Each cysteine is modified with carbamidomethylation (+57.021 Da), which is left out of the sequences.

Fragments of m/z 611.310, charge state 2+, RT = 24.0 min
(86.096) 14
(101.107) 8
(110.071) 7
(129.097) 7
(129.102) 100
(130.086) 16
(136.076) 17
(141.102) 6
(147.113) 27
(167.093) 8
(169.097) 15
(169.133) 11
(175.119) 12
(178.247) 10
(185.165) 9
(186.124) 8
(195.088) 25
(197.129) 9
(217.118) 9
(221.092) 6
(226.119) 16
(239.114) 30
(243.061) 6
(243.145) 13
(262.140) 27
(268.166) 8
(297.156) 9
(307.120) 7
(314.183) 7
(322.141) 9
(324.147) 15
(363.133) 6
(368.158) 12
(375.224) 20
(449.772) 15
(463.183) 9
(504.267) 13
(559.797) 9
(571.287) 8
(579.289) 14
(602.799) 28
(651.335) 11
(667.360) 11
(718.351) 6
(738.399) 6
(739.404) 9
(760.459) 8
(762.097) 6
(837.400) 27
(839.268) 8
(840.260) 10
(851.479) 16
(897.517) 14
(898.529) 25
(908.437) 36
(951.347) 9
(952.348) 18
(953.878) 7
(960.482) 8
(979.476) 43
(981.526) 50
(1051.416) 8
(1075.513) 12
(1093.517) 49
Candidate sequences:
1) KNAAGEFELDK: 99%
Theoretical neutral mass: 1220.6037 Da
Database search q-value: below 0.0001
Measured neutral mass: 1220.605 Da
Order taken from the database: G5-E6
Fragment assignments:
129.102: y1-H2O
1093.517: y10
979.476: y9
908.437: y8
602.799: prec-NH3++
262.140: y2
837.400: y7
147.113: y1
375.224: y3
130.086: y1-NH3
226.119: b2-NH3
86.096: Imm-L/I
243.145: b2
504.267: y4
1075.513: b10
651.335: y5
297.156: b3-NH3
463.183: int GEFE
571.287: b6
960.482: b9
101.107: a1
314.183: b3
718.351: b7

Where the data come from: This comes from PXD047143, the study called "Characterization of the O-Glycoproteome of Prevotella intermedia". The sample originates from Prevotella intermedia ATCC 25611 = DSM 20706. Recorded for this sample: strain: ATCC 25611. Enzyme: trypsin. The experiment used Orbitrap Fusion Lumos as its mass spectrometer.